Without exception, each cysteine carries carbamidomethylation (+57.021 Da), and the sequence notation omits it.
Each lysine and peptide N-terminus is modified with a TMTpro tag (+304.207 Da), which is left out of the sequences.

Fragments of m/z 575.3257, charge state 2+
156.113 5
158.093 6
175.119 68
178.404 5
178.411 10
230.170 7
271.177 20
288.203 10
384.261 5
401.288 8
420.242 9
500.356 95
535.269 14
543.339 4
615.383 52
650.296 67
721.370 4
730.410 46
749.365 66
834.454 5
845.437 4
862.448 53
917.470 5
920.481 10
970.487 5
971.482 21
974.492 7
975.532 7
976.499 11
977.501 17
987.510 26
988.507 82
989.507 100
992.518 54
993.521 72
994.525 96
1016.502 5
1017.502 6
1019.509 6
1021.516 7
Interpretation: DDDVIIR
Match confidence: 99%
Chemical formula: C43[13C]7H85N11[15N]2O17 | Source protein: Disintegrin and metalloproteinase domain-containing protein 17 (ADAM17, P78536) | Neutral mass: 1148.637 Da | Residues whose order the peaks leave open: none
Interpreted peaks:
500.356 y4
175.119 y1
650.296 b3
749.365 b4
862.448 b5
615.383 y5
730.410 y6
271.177 y2-NH3
535.269 b2
288.203 y2
420.242 b1
401.288 y3
975.532 b6
158.093 y1-NH3
384.261 y3-NH3
834.454 a5
721.370 a4

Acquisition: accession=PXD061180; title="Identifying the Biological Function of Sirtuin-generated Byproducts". Sampled organism(s): Homo sapiens. Conditions of this sample: strain: HCT116; material: cell lysate; extract: soluble fraction after 48-58 °C heat gradient; multiplexed treatments: water control, O-acetyl-ADP-ribose, ADP-ribose, nicotinamide, NAD, AMP (1 mM each). The peptides result from digestion with trypsin. The instrument in this experiment was Orbitrap Fusion Lumos; ions were fragmented by HCD.